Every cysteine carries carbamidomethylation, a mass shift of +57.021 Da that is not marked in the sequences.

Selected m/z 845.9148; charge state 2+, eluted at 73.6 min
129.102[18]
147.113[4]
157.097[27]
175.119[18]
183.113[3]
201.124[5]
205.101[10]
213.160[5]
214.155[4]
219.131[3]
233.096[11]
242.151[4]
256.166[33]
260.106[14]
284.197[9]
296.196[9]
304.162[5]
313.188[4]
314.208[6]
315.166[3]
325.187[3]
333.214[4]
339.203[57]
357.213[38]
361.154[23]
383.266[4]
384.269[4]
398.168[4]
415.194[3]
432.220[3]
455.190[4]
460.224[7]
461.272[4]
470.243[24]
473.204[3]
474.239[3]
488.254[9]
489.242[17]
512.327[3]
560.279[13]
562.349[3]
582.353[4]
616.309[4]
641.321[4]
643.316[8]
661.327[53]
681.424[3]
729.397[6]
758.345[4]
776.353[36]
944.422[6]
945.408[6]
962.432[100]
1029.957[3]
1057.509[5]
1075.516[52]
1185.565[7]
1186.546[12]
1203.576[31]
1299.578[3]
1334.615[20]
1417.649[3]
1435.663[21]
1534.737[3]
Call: (+43.01)-LVTMQIWDTAGQER - very high
Modified residues: carbamylation on the N-terminus; Calculated monoisotopic mass: 1689.8145 Da; Intensity explained: 89%; Bonds covered: 13 of 13; Protein: Ras-related protein Rab-7a (RAB7A, P51149); Residues: 56-69; Measured neutral mass: 1689.815 Da; Residues whose order the peaks leave open: none
Explained peaks: y1 (175.119), y2 (304.162), y3 (432.220), y4 (489.242), y5 (560.279), y6 (661.327), y7 (776.353), y8 (962.432), y9 (1075.516), y10 (1203.576), y11 (1334.615), y12 (1435.663), y13 (1534.737), b1 (157.097), b2 (256.166), b3 (357.213), b4 (488.254), b5 (616.309), b6 (729.397), y3-NH3 (415.194), y6-H2O (643.316), y7-H2O (758.345), y8-H2O (944.422), y8-NH3 (945.408), y8-NH3²⁺ (473.204), y9-H2O (1057.509), y10-NH3 (1186.546), y12-H2O (1417.649), b3-H2O (339.203), b4-H2O (470.243), b10-NH3 (1185.565), a1 (129.102), internal-VT-H2O (183.113), internal-VT (201.124), internal-TM-CO (205.101), internal-QI-CO (214.155), internal-TM (233.096), internal-QI (242.151), internal-MQ (260.106), internal-TMQ (361.154), internal-VTMQ (460.224), internal-TMQI (474.239)

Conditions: Biological source: Homo sapiens. Conditions of this sample: clinical group: histologically normal; time: adult; material: CD4+ T cells; extract: basic reversed-phase peptide fractionation; method: basic reversed-phase fractionation, LTQ Orbitrap Elite; fraction: 14. Protease: trypsin. The fragments were produced by HCD.